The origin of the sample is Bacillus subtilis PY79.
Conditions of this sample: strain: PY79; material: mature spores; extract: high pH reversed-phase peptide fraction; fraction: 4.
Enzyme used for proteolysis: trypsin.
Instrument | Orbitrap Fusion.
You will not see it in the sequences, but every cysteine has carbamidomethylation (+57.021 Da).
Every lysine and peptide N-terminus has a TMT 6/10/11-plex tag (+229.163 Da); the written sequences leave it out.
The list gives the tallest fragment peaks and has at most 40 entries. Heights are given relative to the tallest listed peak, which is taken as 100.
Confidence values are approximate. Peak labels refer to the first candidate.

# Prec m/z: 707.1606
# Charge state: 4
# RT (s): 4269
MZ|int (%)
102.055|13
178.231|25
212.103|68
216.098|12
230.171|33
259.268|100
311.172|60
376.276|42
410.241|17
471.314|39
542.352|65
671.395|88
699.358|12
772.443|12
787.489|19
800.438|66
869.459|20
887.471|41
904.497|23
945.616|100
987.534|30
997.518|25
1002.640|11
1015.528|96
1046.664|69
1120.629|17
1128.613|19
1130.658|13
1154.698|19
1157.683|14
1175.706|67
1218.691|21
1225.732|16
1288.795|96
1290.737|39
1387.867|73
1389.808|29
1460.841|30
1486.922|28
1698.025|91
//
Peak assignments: 102.06 immonium E | 212.10 internal PN | 216.10 internal SQ | 230.17 tag ion | 311.17 internal PNV | 376.28 y1 | 410.24 internal PNVV | 471.31 b3 | 542.35 b4 | 671.40 b5 | 772.44 a6 | 800.44 b6 | 869.46 b7-H2O | 887.47 b7 | 945.62 y4 | 987.53 a8 | 997.52 b8-H2O | 1015.53 b8 | 1046.66 y5 | 1128.61 b9 | 1175.71 y6 | 1288.80 y7 | 1387.87 y8 | 1486.92 y9 | 1698.03 y11
Top hit: AGLAEESQIPNVVLETPKDK (confidence 99%)
PTMs: only the fixed ones
Molecular formula: C117[13C]12H216N27[15N]3O39
Share of listed intensity explained: 77%
Bonds covered: 14 of 19
Protein: Arginine--tRNA ligase (argS, P46906)
Protein positions: 22-41
Taxon: Bacillus subtilis
Observed mass: 2824.613 Da